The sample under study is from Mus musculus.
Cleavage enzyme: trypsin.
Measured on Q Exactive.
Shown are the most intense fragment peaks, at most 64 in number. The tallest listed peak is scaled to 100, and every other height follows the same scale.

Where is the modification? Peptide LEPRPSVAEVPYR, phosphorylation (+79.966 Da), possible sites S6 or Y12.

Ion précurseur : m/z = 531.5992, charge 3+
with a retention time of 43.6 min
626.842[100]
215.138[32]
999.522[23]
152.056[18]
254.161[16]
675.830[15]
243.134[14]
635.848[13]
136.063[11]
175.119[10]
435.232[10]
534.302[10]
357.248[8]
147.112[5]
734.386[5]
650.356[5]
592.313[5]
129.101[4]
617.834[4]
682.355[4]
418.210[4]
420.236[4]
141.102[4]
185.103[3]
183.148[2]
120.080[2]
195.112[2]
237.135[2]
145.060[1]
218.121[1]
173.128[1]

S6 bears the modification, and the peptide is LEPRPS(+79.97)VAEVPYR. Judged by y3 at 435.232, y4 at 534.302 and y6 at 734.386, the fit is to S6 and not to Y12.

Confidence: very high, 99%
Labelled peaks:
175.119,y1 +R
435.232,y3 +PY
218.121,y3 2+
534.302,y4 +V
734.386,y6 +AE
675.830,y11 2+
243.134,b2 +LE
418.210,y3-NH3
999.522,y9-H3PO4
626.842,y11-H3PO4 2+
215.138,a2
254.161,int(PR)